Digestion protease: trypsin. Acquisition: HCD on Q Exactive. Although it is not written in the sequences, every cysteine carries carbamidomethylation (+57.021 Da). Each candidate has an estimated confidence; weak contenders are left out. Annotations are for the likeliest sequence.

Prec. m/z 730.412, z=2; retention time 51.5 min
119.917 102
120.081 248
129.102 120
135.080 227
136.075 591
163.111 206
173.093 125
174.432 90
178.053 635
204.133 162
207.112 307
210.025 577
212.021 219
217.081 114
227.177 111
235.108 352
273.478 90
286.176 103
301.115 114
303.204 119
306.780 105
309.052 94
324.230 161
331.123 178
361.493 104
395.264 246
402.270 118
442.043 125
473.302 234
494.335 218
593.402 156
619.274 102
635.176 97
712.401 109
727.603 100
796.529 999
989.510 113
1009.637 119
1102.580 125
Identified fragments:
y2 +GK: 204.133
y3 +V: 303.204
y4 +V: 402.270
y5 +A: 473.302
y8 +PLI: 796.529
y10 +NV: 1009.637
b2 +YA: 235.108
y1-H2O: 129.102
y3-NH3: 286.176
a2: 207.112
PLI internal: 324.230
SEN internal: 331.123
PLIA internal: 395.264
PLIAV internal: 494.335
PLIAVV internal: 593.402
immonium Y: 136.075
Proposed peptides:
* YASENVPLIAVVGK - high
Chemical formula: C67H110N16O20
Monoisotopic mass: 1458.8082 Da
Explained intensity: 52%
Bonds covered: 7 of 13
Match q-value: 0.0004
Order not shown by the fragments: Y1-A2, S3-E4, N5-V6, P7-I9, G13-K14